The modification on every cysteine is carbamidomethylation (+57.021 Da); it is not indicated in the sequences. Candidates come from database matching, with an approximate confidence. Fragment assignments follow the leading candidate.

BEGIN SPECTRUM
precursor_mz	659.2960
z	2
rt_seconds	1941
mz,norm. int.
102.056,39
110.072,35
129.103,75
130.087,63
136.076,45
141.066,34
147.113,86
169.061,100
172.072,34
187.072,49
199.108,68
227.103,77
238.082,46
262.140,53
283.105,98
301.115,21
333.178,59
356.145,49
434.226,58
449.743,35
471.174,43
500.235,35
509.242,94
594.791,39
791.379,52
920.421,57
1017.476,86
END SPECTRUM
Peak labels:
  147.113 y1
  262.140 y2
  333.178 y3
  434.226 y4
  791.379 y7
  920.421 y8
  1017.476 y9
  509.242 y9++
  187.072 b2
  301.115 b3
  129.103 y1-H2O
  130.087 y1-NH3
  500.235 y9-H2O++
  169.061 b2-H2O
  283.105 b3-H2O
  102.056 a1
  172.072 GN internal
  199.108 PE-CO internal
  227.103 PE internal
  356.145 PEE internal
  471.174 PEED internal
Potential peptides:
  EGNPEEDLTADK | confident, 99%
PTMs: none | Formula: C53H84N14O25 | Calculated mass: 1316.5732 Da | Precursor error: +3.2 ppm | Share of listed intensity explained: 85% | Bond coverage: 8 of 11 | Protein: Macrophage-capping protein (CAPG, A0A3Q2H7R9) | Protein positions: 338-349 | Species: Equus caballus | Residues the ladder does not order: E1-G2, E6-L8

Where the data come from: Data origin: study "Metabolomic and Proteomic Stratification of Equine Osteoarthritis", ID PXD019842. This one is from Equus caballus. Sample details: material: synovial fluid; extract: ProteoMiner depleted. Enzyme used for proteolysis: trypsin. Spectra from Q Exactive.